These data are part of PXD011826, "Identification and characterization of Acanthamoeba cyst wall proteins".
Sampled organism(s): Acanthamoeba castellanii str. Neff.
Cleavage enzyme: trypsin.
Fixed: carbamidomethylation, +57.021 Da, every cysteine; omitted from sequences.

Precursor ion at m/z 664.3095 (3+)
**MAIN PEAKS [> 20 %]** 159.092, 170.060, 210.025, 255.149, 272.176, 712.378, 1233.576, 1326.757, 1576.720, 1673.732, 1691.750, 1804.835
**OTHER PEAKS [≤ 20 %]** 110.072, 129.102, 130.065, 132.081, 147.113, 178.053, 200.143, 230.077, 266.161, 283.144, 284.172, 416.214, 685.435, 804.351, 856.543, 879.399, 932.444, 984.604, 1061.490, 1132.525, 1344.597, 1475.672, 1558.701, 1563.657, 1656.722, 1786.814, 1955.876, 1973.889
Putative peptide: WLDTNQTAEKDEFEHK (firm, 99%)
Molecular formula: C87H127N23O31
Calculated monoisotopic mass: 1989.9068 Da
Precursor mass error: -0.1 ppm
Explained intensity: 56%
Bonds covered: 11 of 15
Taxon: Acanthamoeba castellanii
Precursor neutral mass: 1989.907 Da
Marked peaks:
  110.072 Imm-H
  129.102 y1-18
  147.113 y1
  159.092 Imm-W
  266.161 y2-18
  272.176 a2
  284.172 y2
  804.351 y6
  932.444 y7
  1061.490 y8
  1132.525 y9
  1233.576 y10
  1344.597 y11-17
  1475.672 y12
  1558.701 y13-18
  1576.720 y13
  1673.732 y14-18
  1691.750 y14
  1786.814 y15-18
  1804.835 y15